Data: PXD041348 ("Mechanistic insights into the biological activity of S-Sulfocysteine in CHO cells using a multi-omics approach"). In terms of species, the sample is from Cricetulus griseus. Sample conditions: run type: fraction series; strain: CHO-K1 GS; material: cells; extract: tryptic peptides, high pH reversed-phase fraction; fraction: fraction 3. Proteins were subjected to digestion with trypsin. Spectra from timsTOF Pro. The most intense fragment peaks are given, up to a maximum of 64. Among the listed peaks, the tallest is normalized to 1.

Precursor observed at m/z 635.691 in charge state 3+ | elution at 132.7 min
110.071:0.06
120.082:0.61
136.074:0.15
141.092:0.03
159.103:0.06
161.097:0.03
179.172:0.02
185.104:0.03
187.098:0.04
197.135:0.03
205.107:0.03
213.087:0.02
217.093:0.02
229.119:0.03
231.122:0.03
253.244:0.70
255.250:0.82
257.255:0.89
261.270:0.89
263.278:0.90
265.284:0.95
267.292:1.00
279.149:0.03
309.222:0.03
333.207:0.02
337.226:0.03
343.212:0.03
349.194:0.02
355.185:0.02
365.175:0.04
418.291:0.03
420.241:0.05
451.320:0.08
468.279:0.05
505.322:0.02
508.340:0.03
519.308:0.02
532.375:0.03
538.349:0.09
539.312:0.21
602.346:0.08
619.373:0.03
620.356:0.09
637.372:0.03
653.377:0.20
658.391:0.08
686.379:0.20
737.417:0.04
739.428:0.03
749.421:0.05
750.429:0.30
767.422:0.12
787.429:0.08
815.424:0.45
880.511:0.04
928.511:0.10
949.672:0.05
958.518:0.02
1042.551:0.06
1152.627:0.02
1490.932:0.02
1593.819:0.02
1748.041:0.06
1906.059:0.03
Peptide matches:
1) (+304.21)-YAFELNLPDSK(+304.21) - near certain, 99%
Mods: a TMTpro tag on the N-terminus and a TMTpro tag on K11
Theoretical neutral mass: 1904.0541 Da
Matched intensity: 26%
Cleavage: one end was not made by the enzyme
Residues whose order the peaks leave open: none
Assignments: 120.082 [imm. F], 136.074 [imm. Y], 451.320 [y1], 468.279 [b1], 538.349 [y2], 539.312 [b2], 653.377 [y3], 658.391 [a3], 686.379 [b3], 750.429 [y4], 787.429 [a4], 815.424 [b4], 928.511 [b5], 1042.551 [b6]